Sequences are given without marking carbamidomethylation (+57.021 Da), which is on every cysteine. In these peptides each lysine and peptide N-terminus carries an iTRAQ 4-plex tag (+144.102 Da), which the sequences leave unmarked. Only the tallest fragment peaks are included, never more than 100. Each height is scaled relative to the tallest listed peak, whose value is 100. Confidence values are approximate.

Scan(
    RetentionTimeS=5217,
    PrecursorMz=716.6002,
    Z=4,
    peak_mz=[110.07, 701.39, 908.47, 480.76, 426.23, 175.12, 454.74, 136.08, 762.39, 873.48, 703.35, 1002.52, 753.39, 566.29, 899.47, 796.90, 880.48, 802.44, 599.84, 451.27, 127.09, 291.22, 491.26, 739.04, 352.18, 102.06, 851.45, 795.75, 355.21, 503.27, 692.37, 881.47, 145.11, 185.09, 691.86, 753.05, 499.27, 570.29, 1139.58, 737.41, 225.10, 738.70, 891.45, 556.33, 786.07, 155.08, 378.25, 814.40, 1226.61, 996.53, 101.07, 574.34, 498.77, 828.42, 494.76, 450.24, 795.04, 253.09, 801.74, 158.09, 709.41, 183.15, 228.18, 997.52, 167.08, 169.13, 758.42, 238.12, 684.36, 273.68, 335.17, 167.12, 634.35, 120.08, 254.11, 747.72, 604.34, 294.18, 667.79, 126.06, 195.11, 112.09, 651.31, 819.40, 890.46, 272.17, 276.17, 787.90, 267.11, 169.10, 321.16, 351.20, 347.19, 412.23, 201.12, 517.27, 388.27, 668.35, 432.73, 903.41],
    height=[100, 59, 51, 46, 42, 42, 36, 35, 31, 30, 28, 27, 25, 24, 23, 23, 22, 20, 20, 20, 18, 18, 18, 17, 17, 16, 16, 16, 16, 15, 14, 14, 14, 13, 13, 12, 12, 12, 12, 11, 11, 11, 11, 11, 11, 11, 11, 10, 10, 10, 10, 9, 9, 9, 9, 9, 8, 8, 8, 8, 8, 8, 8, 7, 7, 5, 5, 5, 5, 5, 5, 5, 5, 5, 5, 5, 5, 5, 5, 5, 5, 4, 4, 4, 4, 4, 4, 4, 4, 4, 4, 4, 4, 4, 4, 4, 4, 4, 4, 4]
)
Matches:
* RTATYNGPPAS(+79.97)PSLSHEATPLSQTR, 0.70
* RTATYNGPPASPS(+79.97)LSHEATPLSQTR, 0.25
The peaks do not settle the modification site.
Protein's organism: Mus musculus; Precursor neutral mass: 2862.372 Da
Peak assignments (top candidate): y1 = 175.12; y2 = 276.17; y4 = 491.26; y5 = 604.34; y6 = 701.39; y6++ = 351.20; y7 = 802.44; y8 = 873.48; y9 = 1002.52; y10 = 1139.58; y10++ = 570.29; y11 = 1226.61; y14++ = 762.39; b4 = 574.34; b5 = 737.41; b6 = 851.45; b6++ = 426.23; b7 = 908.47; b7++ = 454.74; b8++ = 503.27; b14++ = 819.40; y1-NH3 = 158.09; y6-NH3 = 684.36; y14-H2O++ = 753.39; y15-H3PO4++ = 796.90; b4-H2O = 556.33; b7-H2O = 890.46; b7-NH3 = 891.45; b8-NH3++ = 494.76; a5 = 709.41; a7 = 880.48; int GP-CO = 127.09; int GP = 155.08; int PS-H2O = 167.08; int PP-CO = 167.12; int PA = 169.10; int PS = 185.09; int PP = 195.11; int SL = 201.12; int SH = 225.10; int HE = 267.11; int PSLSHE = 651.31; immonium Q = 101.07; immonium E = 102.06; immonium H = 110.07; immonium R-NH3 = 112.09; immonium Y = 136.08; whole tag = 145.11

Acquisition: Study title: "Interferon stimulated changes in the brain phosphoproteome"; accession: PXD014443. The biological source of the sample is Mus musculus. Digestion protease: trypsin. Analysis was carried out on Q Exactive.